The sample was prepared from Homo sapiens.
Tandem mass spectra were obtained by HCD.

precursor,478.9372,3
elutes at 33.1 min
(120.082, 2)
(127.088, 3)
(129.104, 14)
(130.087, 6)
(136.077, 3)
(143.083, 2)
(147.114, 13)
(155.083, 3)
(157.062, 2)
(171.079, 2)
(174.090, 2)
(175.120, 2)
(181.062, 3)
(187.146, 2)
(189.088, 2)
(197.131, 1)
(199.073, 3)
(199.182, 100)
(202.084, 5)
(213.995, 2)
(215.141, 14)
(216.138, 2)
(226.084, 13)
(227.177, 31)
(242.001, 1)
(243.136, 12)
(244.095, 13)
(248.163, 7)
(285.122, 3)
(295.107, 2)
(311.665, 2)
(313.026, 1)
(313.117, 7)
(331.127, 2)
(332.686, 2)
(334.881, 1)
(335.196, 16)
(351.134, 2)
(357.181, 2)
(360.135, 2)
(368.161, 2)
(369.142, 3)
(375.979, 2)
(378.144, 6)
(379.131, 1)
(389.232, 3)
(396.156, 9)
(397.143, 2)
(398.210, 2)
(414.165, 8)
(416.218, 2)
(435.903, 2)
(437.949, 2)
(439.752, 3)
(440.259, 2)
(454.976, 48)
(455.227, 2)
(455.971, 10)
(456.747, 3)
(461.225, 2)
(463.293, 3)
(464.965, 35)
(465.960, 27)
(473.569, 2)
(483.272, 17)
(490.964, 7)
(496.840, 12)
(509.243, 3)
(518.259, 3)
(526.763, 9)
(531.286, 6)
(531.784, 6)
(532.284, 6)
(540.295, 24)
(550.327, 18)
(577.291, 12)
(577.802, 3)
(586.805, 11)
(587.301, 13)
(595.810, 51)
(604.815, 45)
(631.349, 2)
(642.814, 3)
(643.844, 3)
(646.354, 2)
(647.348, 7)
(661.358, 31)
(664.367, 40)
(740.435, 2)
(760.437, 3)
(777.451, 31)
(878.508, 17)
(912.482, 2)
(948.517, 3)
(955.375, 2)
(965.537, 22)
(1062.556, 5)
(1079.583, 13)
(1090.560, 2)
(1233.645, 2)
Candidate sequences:
  LLKN(+0.98)STLFDASPK	very low, 35%
  LIFQMPQNKSTK	very low, 15%
Peaks accounted for (first sequence): 199.182 [a2]; 595.810 [y11-H2O++]; 604.815 [y11++]; 227.177 [b2]; 661.358 [y12++]; 540.295 [b5-NH3]; 129.104 [y1-H2O]; 147.114 [y1]; 587.301 [b11-H2O++]; 130.087 [y1-NH3]; 120.082 [immonium F]